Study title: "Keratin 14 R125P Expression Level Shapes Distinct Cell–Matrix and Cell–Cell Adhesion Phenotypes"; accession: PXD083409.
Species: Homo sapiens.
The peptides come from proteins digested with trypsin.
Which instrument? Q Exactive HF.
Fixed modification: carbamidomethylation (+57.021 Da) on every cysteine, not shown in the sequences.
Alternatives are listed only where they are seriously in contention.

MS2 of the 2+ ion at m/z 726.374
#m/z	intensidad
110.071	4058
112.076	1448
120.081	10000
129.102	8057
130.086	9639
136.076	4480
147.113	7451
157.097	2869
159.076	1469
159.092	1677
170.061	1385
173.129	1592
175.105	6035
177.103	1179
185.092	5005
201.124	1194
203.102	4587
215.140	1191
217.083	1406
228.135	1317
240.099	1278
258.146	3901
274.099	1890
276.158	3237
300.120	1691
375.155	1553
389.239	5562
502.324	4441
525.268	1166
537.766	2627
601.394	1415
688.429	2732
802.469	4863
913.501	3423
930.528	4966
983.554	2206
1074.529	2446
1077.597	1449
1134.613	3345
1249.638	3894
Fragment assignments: {"immonium F": 120.08, "y(1)-H2O": 129.10, "y(1)-NH3": 130.09, "y(1)": 147.11, "a(2)": 175.11, "b(2)-H2O": 185.09, "b(2)": 203.10, "internal TD": 217.08, "y(2)-H2O": 258.15, "y(2)": 276.16, "b(3)-H2O": 300.12, "b(4)": 375.16, "y(3)": 389.24, "y(4)": 502.32, "y(5)": 601.39, "y(6)": 688.43, "y(7)": 802.47, "y(8)-NH3": 913.50, "y(8)": 930.53, "y(9)": 1077.60, "y(10)": 1134.61, "y(11)": 1249.64}
What it could be: {"TTDGFQNSVILEK": "firm"}
Modified residues: none | Molecular formula: C63H102N16O23 | Matched intensity: 74% | From protein: Anosmin-1 (ANOS1, P23352) | Location: 351-363 | Protein's organism: Homo sapiens | Residues the ladder does not order: none